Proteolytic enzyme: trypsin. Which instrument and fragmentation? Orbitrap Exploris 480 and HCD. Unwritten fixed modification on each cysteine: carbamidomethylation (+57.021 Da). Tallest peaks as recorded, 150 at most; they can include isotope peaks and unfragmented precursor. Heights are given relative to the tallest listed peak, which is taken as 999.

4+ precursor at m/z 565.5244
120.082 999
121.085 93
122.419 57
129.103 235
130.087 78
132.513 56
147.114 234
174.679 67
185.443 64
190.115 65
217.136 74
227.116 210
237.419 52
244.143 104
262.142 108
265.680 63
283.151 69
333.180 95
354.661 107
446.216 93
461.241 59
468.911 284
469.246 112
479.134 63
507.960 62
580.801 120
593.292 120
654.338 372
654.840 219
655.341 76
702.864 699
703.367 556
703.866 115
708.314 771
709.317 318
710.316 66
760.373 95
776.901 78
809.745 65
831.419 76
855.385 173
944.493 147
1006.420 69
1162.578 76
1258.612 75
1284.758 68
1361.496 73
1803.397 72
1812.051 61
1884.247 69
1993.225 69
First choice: SRW(+15.99)FDFPFTREEALQADK
Posterior probability: 0.90
Modified residues: oxidation on W3; Chemical formula: C103H147N27O31; Theoretical neutral mass: 2258.0756 Da; Share of listed intensity explained: 78%; Backbone bonds with an ion: 11 of 17; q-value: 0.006
Peak assignments: 120.082 = imm F, 121.085 = imm F+i, 129.103 = y1-H2O, 130.087 = y1-NH3, 147.114 = y1, 227.116 = b2-NH3, 244.143 = b2, 262.142 = y2, 333.180 = y3, 354.661 = b5²⁺, 446.216 = b3, 461.241 = y4, 468.911 = y12³⁺, 469.246 = y12³⁺+i, 580.801 = y10²⁺, 593.292 = b4, 654.338 = y11²⁺, 654.840 = y11²⁺+i, 655.341 = y11²⁺+2i, 702.864 = y12²⁺, 703.367 = y12²⁺+i, 703.866 = y12²⁺+2i, 708.314 = b5, 709.317 = b5+i, 710.316 = b5+2i, 855.385 = b6